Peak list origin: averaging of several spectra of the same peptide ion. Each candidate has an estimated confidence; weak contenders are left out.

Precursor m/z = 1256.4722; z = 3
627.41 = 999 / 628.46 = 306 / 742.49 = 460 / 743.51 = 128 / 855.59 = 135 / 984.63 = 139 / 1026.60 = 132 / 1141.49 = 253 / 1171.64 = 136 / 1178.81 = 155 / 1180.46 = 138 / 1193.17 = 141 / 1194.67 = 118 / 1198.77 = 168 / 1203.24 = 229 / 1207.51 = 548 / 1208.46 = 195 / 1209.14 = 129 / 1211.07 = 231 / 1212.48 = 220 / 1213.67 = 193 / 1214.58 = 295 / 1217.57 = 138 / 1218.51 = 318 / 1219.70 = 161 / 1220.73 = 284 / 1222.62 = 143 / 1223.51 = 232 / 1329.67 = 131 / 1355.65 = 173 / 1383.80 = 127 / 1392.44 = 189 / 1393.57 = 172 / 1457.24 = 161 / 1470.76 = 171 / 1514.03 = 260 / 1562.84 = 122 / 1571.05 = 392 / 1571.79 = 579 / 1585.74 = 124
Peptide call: FKDNEYNDDVDDDDDYDDDDDDDEIDPNLQR
Assignment confidence: high
Alternative assignments: none
Intensity explained: 51%
Backbone bonds with an ion: 11 of 30
Stretches of unproven order: F1-D8, V10-D11, D14-D20, P27-R31
Peaks accounted for: 627.41 y5 | 628.46 y5 isotope | 742.49 y6 | 743.51 y6 isotope | 855.59 y7 | 984.63 y8 | 1026.60 b8 | 1141.49 b9 | 1211.07 b20-H2O++ | 1214.58 y10 | 1222.62 b10-H2O | 1223.51 b10-NH3 | 1329.67 y11 | 1355.65 b11 | 1392.44 b23++ | 1457.24 b24++ | 1470.76 b12 | 1571.05 b26++ | 1585.74 b13

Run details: Sample from Plasmodium falciparum. Acquired with CID fragmentation. Expect fragment mass errors of up to 0.5 m/z.